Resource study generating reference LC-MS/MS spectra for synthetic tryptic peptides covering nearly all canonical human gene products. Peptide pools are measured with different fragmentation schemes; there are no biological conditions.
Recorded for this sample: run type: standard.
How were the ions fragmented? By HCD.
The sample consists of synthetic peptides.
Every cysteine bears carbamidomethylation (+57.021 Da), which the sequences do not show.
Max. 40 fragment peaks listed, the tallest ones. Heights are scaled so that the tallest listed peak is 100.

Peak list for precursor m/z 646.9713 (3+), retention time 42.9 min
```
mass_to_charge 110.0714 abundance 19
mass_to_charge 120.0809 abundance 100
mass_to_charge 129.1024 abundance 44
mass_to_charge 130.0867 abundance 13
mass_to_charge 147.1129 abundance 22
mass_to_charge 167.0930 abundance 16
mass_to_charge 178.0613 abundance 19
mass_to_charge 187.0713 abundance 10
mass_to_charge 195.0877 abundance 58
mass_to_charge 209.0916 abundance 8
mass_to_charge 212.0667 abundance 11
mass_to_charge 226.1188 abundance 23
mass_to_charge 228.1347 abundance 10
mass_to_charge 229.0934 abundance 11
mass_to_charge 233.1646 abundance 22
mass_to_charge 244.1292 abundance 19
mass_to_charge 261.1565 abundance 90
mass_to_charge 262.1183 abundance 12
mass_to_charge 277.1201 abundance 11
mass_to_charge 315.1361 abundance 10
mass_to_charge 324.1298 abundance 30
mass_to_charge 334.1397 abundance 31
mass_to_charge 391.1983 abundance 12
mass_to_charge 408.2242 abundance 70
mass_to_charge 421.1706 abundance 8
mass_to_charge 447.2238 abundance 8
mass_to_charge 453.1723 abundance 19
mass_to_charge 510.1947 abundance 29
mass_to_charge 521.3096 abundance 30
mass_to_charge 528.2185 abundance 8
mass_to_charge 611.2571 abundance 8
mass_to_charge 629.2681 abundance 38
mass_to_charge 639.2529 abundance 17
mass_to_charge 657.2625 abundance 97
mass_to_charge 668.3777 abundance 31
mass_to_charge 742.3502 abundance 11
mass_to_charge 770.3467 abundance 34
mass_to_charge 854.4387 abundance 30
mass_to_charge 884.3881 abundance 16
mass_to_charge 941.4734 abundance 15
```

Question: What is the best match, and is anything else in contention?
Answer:
  GHEEGFLNNSGEFLFNK - 99%

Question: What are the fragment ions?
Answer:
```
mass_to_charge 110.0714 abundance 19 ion H immonium
mass_to_charge 120.0809 abundance 100 ion F immonium
mass_to_charge 129.1024 abundance 44 ion y1-H2O
mass_to_charge 130.0867 abundance 13 ion y1-NH3
mass_to_charge 147.1129 abundance 22 ion y1
mass_to_charge 167.0930 abundance 16 ion a2
mass_to_charge 178.0613 abundance 19 ion unassigned
mass_to_charge 187.0713 abundance 10 ion int(EG)
mass_to_charge 195.0877 abundance 58 ion b2
mass_to_charge 209.0916 abundance 8 ion unassigned
mass_to_charge 212.0667 abundance 11 ion unassigned
mass_to_charge 226.1188 abundance 23 ion unassigned
mass_to_charge 228.1347 abundance 10 ion int(LN)
mass_to_charge 229.0934 abundance 11 ion int(NN)
mass_to_charge 233.1646 abundance 22 ion unassigned
mass_to_charge 244.1292 abundance 19 ion y2-NH3
mass_to_charge 261.1565 abundance 90 ion y2
mass_to_charge 262.1183 abundance 12 ion int(FN)
mass_to_charge 277.1201 abundance 11 ion int(EF)
mass_to_charge 315.1361 abundance 10 ion unassigned
mass_to_charge 324.1298 abundance 30 ion b3
mass_to_charge 334.1397 abundance 31 ion int(EGF)
mass_to_charge 391.1983 abundance 12 ion y3-NH3
mass_to_charge 408.2242 abundance 70 ion y3
mass_to_charge 421.1706 abundance 8 ion int(SGEF)
mass_to_charge 447.2238 abundance 8 ion int(EGFL)
mass_to_charge 453.1723 abundance 19 ion b4
mass_to_charge 510.1947 abundance 29 ion b5
mass_to_charge 521.3096 abundance 30 ion y4
mass_to_charge 528.2185 abundance 8 ion unassigned
mass_to_charge 611.2571 abundance 8 ion unassigned
mass_to_charge 629.2681 abundance 38 ion a6
mass_to_charge 639.2529 abundance 17 ion b6-H2O
mass_to_charge 657.2625 abundance 97 ion b6
mass_to_charge 668.3777 abundance 31 ion y5
mass_to_charge 742.3502 abundance 11 ion a7
mass_to_charge 770.3467 abundance 34 ion b7
mass_to_charge 854.4387 abundance 30 ion y7
mass_to_charge 884.3881 abundance 16 ion b8
mass_to_charge 941.4734 abundance 15 ion y8
```

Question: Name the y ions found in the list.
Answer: y1, y2, y3, y4, y5, y7 and y8.